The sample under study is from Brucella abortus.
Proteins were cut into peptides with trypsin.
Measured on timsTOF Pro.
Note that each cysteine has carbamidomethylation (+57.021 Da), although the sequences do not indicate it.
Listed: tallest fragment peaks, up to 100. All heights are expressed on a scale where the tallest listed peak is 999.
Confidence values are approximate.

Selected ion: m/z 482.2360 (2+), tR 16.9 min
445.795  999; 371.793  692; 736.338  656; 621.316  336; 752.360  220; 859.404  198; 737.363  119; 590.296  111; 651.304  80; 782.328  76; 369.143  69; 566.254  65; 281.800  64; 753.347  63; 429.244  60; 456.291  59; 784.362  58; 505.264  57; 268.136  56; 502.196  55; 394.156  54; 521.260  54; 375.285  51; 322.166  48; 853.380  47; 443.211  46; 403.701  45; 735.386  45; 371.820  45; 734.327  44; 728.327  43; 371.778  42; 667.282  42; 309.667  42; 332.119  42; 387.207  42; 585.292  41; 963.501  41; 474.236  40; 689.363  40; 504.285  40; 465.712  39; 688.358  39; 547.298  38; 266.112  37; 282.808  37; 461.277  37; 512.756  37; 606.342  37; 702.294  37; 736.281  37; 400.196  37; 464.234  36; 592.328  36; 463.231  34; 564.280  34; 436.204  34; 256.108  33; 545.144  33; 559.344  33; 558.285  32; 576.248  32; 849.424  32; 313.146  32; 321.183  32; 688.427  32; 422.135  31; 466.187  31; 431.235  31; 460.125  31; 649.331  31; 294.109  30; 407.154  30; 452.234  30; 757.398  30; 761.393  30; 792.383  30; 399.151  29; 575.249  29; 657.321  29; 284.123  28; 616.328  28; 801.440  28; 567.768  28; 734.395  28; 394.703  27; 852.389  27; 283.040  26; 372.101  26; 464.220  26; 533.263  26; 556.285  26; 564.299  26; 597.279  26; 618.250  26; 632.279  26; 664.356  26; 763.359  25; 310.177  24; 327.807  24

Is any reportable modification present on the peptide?
Negative.

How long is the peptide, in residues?
A total of 8 residues.

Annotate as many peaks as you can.
y(3)-NH3 (400.20), y(4) (564.28), y(5) (621.32), y(6) (736.34), y(7) (849.42)

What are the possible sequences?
{"NIDGFNQR": "98%"}

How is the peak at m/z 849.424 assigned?
m/z 849.424 represents y(7), namely the last 7 residues (IDGFNQR), charge 1+.

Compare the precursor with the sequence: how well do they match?
Calc. m/z 482.2358, error +0.5 ppm.